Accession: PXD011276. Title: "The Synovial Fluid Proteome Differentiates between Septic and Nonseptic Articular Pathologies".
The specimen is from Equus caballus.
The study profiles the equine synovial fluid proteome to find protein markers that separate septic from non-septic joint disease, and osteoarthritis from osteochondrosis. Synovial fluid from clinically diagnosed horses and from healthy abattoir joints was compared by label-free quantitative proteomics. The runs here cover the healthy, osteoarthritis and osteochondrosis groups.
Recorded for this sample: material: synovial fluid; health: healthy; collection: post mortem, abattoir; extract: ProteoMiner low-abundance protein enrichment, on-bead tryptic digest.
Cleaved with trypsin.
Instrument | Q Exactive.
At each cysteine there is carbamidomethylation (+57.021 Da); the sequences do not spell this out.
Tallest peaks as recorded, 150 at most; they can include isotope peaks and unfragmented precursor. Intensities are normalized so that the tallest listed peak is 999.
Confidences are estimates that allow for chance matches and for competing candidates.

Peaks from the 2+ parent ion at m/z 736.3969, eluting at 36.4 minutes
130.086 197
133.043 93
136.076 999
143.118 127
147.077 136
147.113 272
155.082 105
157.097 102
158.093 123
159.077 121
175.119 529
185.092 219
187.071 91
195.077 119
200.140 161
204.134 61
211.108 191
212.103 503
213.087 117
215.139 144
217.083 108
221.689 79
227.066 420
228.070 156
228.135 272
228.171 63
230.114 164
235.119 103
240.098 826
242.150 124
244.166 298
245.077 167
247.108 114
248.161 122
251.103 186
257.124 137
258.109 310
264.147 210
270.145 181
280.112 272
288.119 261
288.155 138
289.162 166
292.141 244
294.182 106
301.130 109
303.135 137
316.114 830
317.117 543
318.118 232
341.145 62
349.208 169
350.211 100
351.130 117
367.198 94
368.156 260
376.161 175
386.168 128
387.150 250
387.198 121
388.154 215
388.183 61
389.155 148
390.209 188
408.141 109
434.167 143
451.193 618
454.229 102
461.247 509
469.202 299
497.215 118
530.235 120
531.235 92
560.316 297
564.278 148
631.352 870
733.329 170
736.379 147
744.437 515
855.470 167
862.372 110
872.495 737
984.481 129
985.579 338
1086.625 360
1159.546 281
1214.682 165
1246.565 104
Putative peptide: EQQTLQIAVATGGR
Confidence: 99%
Alternative assignments: none
Modifications: none | Calculated monoisotopic mass: 1470.7791 Da | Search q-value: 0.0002 | From protein: Hexokinase-3 (HK3, F6Z3G9) | Species: Equus caballus | Residues whose order the peaks leave open: E1-Q2
Matched peaks: 158.093: y1-NH3; 175.119: y1; 230.114: a2; 240.098: b2-H2O; 242.150: int AVA; 258.109: b2; 289.162: y3; 368.156: b3-H2O; 386.168: b3; 390.209: y4; 461.247: y5; 469.202: b4-H2O; 560.316: y6; 631.352: y7; 744.437: y8; 855.470: y9-NH3; 872.495: y9; 985.579: y10; 1086.625: y11; 1214.682: y12
Apparently also in the isolation window: NLSPSLESCVPDR/2 at m/z 737.35, with 228.135: b2; 387.198: y3; 733.329: y6; 862.372: y7; 1159.546: y10; 1246.565: y11